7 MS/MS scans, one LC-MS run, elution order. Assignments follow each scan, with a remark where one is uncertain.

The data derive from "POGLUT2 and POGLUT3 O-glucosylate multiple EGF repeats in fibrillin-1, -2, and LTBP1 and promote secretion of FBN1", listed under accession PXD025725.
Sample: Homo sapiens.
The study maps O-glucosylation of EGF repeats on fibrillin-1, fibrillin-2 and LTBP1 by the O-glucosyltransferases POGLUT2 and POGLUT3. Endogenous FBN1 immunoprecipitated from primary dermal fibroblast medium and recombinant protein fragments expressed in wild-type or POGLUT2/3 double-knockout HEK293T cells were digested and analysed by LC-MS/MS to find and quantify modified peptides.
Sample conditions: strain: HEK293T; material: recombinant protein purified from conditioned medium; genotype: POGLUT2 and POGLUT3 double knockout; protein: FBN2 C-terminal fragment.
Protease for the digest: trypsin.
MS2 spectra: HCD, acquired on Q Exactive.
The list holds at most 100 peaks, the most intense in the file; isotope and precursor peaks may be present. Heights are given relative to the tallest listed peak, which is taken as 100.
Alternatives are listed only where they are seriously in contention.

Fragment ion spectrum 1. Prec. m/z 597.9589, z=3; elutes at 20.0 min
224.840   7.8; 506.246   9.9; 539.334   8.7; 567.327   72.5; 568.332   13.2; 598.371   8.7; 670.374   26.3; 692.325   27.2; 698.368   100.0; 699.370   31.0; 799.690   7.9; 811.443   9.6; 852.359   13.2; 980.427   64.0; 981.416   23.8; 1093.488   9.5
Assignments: 506.246: y4+; 539.334: a5+; 567.327: b5+; 568.332: b5+ 13C; 670.374: a6+; 692.325: y5+; 698.368: b6+; 699.370: b6+ 13C; 811.443: b7+; 852.359: y6+; 980.427: y8+; 1093.488: y9+
Suggested sequence: REPALMIGAC[Carbamidomethyl]WTEEK with an M+1 precursor
Probability correct: 90%
Other possibilities: none
Elemental formula: C77H123N21O24S2
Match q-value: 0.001
Species: Homo sapiens
Order not shown by the fragments: R1-L5, G8-A9, T12-K15

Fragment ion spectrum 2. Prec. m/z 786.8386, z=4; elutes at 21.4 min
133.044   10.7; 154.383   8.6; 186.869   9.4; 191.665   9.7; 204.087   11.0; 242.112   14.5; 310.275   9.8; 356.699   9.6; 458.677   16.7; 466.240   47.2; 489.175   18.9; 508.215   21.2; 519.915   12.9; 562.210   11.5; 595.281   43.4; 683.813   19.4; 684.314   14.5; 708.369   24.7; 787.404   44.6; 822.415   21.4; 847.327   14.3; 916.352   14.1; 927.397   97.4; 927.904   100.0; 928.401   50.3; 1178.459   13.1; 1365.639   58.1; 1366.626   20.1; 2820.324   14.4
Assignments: 133.044: immonium C(cam); 242.112: int PGS; 466.240: y4+; 489.175: int PGSC[Carbamidomethyl]S; 595.281: y5+; 708.369: y6+; 822.415: y7+; 847.327: b7+; 927.397: y17++; 927.904: y17++ 13C; 928.401: y17++ 13C2; 1365.639: y12+
Suggested sequence: NC[Carbamidomethyl]IDTNEC[Carbamidomethyl]VALPGSC[Carbamidomethyl]SPGTC[Carbamidomethyl]QNLEGSFR with an M+1 precursor
Probability correct: 85%
Other possibilities: another sequence or form (prob. 15%)
Elemental formula: C125H199N39O48S4
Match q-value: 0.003
Species: Homo sapiens
Order not shown by the fragments: N1-E7, C8-L11, P12-S16, P17-Q21, G25-R28

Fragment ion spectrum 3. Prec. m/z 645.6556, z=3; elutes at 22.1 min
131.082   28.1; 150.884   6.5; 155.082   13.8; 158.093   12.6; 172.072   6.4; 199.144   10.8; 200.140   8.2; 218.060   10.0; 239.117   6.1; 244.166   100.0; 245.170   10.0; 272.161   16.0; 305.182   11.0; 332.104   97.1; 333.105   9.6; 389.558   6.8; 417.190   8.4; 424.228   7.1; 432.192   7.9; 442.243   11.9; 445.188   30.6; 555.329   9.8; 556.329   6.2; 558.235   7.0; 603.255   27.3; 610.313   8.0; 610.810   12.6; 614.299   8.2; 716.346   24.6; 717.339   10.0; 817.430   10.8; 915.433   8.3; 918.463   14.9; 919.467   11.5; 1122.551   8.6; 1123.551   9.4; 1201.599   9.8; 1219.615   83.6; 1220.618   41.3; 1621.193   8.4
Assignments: 131.082: a1+; 155.082: int PG; 172.072: int GN; 218.060: int C[Carbamidomethyl]G; 239.117: int HT; 244.166: a2+; 245.170: a2+ 13C; 272.161: b2+; 305.182: y3+; 332.104: int C[Carbamidomethyl]GN; 333.105: int C[Carbamidomethyl]GN 13C; 424.228: y4-H2O+; 432.192: b3+; 442.243: y4+; 445.188: int IC[Carbamidomethyl]GN; 555.329: y5+; 556.329: y5+ 13C; 603.255: b5+; 610.313: y11++; 716.346: b6+; 817.430: y7+; 918.463: y8+; 919.467: y8+ 13C; 1122.551: y10+; 1123.551: y10+ 13C; 1201.599: y11-H2O+; 1219.615: y11+; 1220.618: y11+ 13C
Suggested sequence: [Carbamidomethyl]-TIC[Carbamidomethyl]GNIPGFTFDIHTGK
Probability correct: 70%
Other possibilities: another sequence or form (prob. 30%)

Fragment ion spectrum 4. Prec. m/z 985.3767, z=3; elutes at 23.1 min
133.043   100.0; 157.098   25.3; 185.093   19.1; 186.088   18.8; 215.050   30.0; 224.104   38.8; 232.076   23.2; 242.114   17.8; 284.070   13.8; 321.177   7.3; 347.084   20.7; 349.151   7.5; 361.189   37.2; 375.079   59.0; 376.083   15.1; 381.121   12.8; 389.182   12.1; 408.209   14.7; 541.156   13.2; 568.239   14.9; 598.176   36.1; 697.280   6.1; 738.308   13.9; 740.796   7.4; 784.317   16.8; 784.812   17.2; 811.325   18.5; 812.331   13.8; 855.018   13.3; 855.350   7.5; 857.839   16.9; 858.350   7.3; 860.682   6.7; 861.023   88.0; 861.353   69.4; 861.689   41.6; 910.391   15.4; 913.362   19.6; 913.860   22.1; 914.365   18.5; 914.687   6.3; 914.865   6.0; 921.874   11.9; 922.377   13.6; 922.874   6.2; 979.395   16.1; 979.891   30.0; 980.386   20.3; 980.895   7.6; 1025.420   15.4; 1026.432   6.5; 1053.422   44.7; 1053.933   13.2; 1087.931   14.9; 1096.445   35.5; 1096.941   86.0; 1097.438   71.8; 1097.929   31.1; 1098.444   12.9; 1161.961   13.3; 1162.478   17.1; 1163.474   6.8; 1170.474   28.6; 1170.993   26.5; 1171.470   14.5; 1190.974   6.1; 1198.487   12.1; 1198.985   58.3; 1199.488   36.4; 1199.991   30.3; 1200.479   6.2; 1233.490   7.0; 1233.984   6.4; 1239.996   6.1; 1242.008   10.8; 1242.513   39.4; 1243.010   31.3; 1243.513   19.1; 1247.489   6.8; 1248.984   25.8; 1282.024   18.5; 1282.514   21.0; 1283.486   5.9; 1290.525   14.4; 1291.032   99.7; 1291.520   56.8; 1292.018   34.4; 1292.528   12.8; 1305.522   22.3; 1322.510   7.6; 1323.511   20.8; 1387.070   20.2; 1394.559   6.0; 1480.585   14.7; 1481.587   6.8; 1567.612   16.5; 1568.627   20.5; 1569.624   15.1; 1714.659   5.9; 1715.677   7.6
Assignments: 133.043: immonium C(cam); 215.050: b2+; 224.104: int PSG-H2O; 242.114: int PSG; 321.177: y3+; 347.084: a3+; 349.151: y6++; 375.079: b3+; 376.083: b3+ 13C; 389.182: int PSGF; 408.209: y4+; 541.156: b5-H2O+; 568.239: y5+; 598.176: b6-H2O+; 697.280: y6+; 740.796: y13++; 784.317: y14++; 784.812: y14++ 13C; 811.325: y7+; 812.331: y7+ 13C; 857.839: y15++; 860.682: y23+++; 910.391: y8+; 913.362: y16-NH3++; 913.860: y16-NH3++ 13C; 914.365: y16-NH3++ 13C2; 914.865: y16-NH3++ 13C3; 921.874: y16++; 922.377: y16++ 13C; 922.874: y16++ 13C2; 979.395: y17++; 979.891: y17++ 13C; 980.386: y17++ 13C2; 980.895: y17++ 13C3; 1025.420: y9+; 1026.432: y9+ 13C; 1087.931: y19-NH3++; 1096.445: y19++; 1096.941: y19++ 13C; 1097.438: y19++ 13C2; 1162.478: y10+; 1163.474: y10+ 13C; 1198.487: y21++; 1233.490: y22-NH3++; 1233.984: y22-NH3++ 13C; 1242.008: y22++; 1282.024: y23-NH3++; 1290.525: y23++; 1322.510: y11+; 1480.585: y13+; 1481.587: y13+ 13C; 1567.612: y14+; 1568.627: y14+ 13C; 1569.624: y14+ 13C2; 1714.659: y15+
Suggested sequence: C[Pyro-carbamidomethyl]AC[Carbamidomethyl]PSGFSFDQFSSAC[Carbamidomethyl]HDVNEC[Carbamidomethyl]SSSK
Probability correct: 75%
Other possibilities: another sequence or form (prob. 25%)

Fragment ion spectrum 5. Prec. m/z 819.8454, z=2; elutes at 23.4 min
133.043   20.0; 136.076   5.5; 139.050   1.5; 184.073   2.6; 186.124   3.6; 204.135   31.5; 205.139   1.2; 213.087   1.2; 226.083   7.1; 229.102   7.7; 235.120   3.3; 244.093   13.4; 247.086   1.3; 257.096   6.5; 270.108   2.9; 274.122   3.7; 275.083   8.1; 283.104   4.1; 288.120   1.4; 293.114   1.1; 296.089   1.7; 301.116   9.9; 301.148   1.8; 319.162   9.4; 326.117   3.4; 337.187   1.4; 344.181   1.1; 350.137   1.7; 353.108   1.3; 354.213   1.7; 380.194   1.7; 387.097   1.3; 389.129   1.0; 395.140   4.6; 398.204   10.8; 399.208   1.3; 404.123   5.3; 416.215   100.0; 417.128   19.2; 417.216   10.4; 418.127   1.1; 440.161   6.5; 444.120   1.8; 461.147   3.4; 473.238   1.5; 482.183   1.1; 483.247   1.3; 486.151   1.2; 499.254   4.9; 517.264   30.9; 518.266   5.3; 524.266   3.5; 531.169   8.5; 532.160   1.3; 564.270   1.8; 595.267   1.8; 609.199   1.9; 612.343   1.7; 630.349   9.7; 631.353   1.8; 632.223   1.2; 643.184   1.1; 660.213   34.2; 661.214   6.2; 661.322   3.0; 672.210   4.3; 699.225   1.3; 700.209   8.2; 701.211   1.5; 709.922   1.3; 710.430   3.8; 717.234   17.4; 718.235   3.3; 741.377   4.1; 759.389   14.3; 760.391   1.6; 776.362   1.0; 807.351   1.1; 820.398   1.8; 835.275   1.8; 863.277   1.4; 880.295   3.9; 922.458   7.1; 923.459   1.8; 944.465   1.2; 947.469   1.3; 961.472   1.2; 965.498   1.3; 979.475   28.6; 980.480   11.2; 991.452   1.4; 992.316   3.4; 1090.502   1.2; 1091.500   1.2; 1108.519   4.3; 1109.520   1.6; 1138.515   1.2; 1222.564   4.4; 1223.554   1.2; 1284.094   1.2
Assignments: 133.043: immonium C(cam); 136.076: immonium Y; 186.124: y2-H2O+; 204.135: y2+; 205.139: y2+ 13C; 213.087: int PD; 226.083: int NE-H2O; 229.102: a2+; 244.093: int NE; 247.086: int C[Carbamidomethyl]N-CO; 257.096: b2+; 270.108: int PDG; 274.122: int LC[Carbamidomethyl]; 275.083: int C[Carbamidomethyl]N; 283.104: int NEG-H2O; 293.114: int YE; 301.116: int NEG; 301.148: y3-H2O+; 319.162: y3+; 344.181: int ELT; 350.137: int EGY; 380.194: y7++; 389.129: a3+; 398.204: y4-H2O+; 399.208: y4-H2O+ 13C; 404.123: int C[Carbamidomethyl]NE; 416.215: y4+; 417.128: b3+; 417.216: y4+ 13C; 461.147: int C[Carbamidomethyl]NEG; 499.254: y5-H2O+; 517.264: y5+; 518.266: y5+ 13C; 531.169: b4+; 630.349: y6+; 631.353: y6+ 13C; 632.223: a5+; 643.184: b5-NH3+; 660.213: b5+; 661.214: b5+ 13C; 699.225: b6-H2O+; 700.209: b6-NH3+; 701.211: b6-NH3+ 13C; 717.234: b6+; 718.235: b6+ 13C; 741.377: y7-H2O+; 759.389: y7+; 760.391: y7+ 13C; 863.277: b7-NH3+; 880.295: b7+; 922.458: y8+; 923.459: y8+ 13C; 961.472: y9-H2O+; 979.475: y9+; 980.480: y9+ 13C; 992.316: b8-NH3+; 1090.502: y10-H2O+; 1091.500: y10-H2O+ 13C; 1108.519: y10+; 1109.520: y10+ 13C; 1222.564: y11+
Suggested sequence: C[Pyro-carbamidomethyl]LC[Carbamidomethyl]NEGYELTPDGK
Probability correct: 75%
Other possibilities: another sequence or form (prob. 25%)

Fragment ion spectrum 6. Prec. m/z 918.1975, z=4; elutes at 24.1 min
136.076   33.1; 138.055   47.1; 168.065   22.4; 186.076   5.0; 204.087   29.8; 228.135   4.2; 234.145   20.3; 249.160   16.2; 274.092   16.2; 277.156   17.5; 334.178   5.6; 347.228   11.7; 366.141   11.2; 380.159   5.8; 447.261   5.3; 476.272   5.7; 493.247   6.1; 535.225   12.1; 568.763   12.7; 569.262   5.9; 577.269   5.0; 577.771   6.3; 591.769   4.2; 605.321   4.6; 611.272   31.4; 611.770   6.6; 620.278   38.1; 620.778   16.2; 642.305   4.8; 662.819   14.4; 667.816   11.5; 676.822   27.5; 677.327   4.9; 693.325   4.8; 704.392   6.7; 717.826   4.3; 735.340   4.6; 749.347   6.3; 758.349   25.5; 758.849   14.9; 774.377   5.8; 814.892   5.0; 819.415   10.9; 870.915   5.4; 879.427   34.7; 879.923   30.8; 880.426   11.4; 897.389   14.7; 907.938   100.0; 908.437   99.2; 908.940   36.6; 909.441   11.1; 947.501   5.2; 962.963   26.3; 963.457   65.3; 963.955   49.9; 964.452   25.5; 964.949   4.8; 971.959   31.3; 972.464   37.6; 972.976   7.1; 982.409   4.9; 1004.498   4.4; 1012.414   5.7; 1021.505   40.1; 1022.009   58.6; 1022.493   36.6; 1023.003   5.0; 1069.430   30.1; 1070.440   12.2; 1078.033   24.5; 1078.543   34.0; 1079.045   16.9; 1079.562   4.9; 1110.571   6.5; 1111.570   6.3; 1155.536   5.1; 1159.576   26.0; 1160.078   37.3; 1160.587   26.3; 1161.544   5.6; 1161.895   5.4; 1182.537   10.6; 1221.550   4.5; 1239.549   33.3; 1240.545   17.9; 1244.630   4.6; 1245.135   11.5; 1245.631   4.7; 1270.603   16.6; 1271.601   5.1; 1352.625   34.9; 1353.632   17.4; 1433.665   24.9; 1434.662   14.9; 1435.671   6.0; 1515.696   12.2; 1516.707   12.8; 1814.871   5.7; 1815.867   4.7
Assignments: -
Suggested sequence: unassigned

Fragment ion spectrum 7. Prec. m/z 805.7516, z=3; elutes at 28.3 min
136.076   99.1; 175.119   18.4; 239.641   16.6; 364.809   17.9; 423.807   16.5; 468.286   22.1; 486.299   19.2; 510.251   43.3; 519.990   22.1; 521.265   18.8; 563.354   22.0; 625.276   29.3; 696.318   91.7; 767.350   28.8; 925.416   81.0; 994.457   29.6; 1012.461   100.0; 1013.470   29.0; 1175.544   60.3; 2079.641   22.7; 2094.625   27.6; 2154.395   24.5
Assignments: 136.076: immonium Y; 175.119: y1+; 468.286: b5-H2O+; 486.299: b5+; 510.251: y4+; 625.276: y5+; 696.318: y6+; 767.350: y7+; 925.416: y9+; 994.457: y10-H2O+; 1012.461: y10+; 1013.470: y10+ 13C
Suggested sequence: LLTASLLIDGELYSGTAADFMGR with an M+1 precursor
Probability correct: 90%
Other possibilities: none
Elemental formula: C107H172N26O35S
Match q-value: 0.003
Species: Homo sapiens
Order not shown by the fragments: L1-S5, L6-Y13, G15-T16, F20-G22